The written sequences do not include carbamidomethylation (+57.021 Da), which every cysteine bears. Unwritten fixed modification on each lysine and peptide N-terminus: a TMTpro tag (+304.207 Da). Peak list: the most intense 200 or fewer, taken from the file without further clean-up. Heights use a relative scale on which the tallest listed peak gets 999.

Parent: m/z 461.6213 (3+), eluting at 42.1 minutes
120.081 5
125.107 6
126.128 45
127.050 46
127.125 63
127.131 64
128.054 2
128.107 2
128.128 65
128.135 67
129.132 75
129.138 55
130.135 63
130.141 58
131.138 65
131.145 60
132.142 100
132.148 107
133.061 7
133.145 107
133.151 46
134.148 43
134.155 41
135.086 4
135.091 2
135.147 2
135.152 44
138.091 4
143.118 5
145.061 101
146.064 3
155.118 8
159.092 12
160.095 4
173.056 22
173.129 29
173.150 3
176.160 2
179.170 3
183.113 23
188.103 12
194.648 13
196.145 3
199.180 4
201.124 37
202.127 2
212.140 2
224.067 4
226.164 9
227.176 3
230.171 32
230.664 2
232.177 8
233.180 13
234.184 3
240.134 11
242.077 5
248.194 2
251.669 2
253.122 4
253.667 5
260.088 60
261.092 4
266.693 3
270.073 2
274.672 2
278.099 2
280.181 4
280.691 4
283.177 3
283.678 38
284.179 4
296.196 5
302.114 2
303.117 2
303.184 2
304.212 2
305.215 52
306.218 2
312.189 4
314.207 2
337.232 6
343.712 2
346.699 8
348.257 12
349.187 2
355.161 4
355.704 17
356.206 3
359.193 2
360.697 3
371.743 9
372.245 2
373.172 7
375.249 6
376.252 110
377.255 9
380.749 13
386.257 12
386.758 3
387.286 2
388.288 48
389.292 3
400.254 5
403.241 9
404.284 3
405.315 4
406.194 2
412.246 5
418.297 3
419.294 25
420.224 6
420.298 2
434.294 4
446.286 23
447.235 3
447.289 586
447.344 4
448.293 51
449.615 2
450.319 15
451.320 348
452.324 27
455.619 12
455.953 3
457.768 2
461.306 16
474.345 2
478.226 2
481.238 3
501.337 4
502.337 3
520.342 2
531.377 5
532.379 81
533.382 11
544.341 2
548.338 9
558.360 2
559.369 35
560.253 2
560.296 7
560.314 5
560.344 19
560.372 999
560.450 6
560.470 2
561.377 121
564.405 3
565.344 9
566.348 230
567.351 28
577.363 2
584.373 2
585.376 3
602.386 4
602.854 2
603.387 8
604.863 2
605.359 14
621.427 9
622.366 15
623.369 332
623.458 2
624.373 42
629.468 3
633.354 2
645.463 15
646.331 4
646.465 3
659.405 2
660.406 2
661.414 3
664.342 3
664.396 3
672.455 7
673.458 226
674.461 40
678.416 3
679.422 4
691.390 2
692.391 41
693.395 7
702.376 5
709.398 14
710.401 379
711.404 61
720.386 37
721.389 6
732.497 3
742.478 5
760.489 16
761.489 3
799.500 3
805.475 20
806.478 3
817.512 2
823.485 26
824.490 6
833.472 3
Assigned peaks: 451.320 y1 +K, 226.164 y1 2+, 566.348 y2 +D, 283.678 y2 2+, 623.369 y3 +G, 312.189 y3 2+, 710.401 y4 +S, 355.704 y4 2+, 823.485 y5 +L, 412.246 y5 2+, 376.252 b1 +A, 447.289 b2 +A, 560.372 b3 +I, 673.458 b4 +L, 760.489 b5 +S, 817.512 b6 +G, 434.294 y1-NH3, 548.338 y2-H2O, 274.672 y2-H2O 2+, 605.359 y3-H2O, 303.184 y3-H2O 2+, 692.391 y4-H2O, 346.699 y4-H2O 2+, 805.475 y5-H2O, 403.241 y5-H2O 2+, 742.478 b5-H2O, 799.500 b6-H2O, 348.257 a1, 419.294 a2, 532.379 a3, 645.463 a4, 732.497 a5, 455.619 parent-H2O 3+, 127.050 internal SG-H2O, 145.061 internal SG, 173.056 internal GD, 173.129 internal LS-CO, 183.113 internal LS-H2O, 199.180 internal IL-CO, 201.124 internal LS, 227.176 internal IL, 242.077 internal SGD-H2O, 260.088 internal SGD, 296.196 internal ILS-H2O, 314.207 internal ILS, 373.172 internal LSGD, 305.215 intact tag, 126.128 reporter ion, 127.125 reporter ion, 127.131 reporter ion, 128.128 reporter ion, 128.135 reporter ion, 129.132 reporter ion, 129.138 reporter ion, 130.135 reporter ion, 130.141 reporter ion, 131.138 reporter ion, 131.145 reporter ion, 132.142 reporter ion, 132.148 reporter ion, 133.145 reporter ion, 133.151 reporter ion, 134.148 reporter ion, 134.155 reporter ion, 135.147 reporter ion, 135.152 reporter ion, 128.054 internal SG-H2O isotope, 146.064 internal SG isotope, 202.127 internal LS isotope, 261.092 internal SGD isotope, 284.179 y2 2+ isotope, 306.218 intact tag isotope, 356.206 y4 2+ isotope, 377.255 b1 isotope, 420.298 a2 isotope, 448.293 b2 isotope, 452.324 y1 isotope, 455.953 parent-H2O 3+ isotope, 533.382 a3 isotope, 561.377 b3 isotope, 567.351 y2 isotope, 624.373 y3 isotope, 646.465 a4 isotope, 674.461 b4 isotope, 693.395 y4-H2O isotope, 711.404 y4 isotope, 761.489 b5 isotope, 806.478 y5-H2O isotope, 824.490 y5 isotope
Putative peptide: AAILSGDK, probability 99%
Formula: C49[13C]14H109N11[15N]4O18
Monoisotopic mass: 1381.8426 Da
Cleavages seen: 7 of 7
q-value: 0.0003
Protein match: Heat shock cognate 71 kDa protein (Hspa8, P63017)
Taxon: Mus musculus
Neutral mass: 1381.842 Da
Peptide ends: one end was not made by the enzyme
Stretches of unproven order: none

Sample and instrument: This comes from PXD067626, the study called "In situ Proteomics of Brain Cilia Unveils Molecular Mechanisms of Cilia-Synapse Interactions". Material from Mus musculus was analysed. enzyme=trypsin. Frag. method: HCD.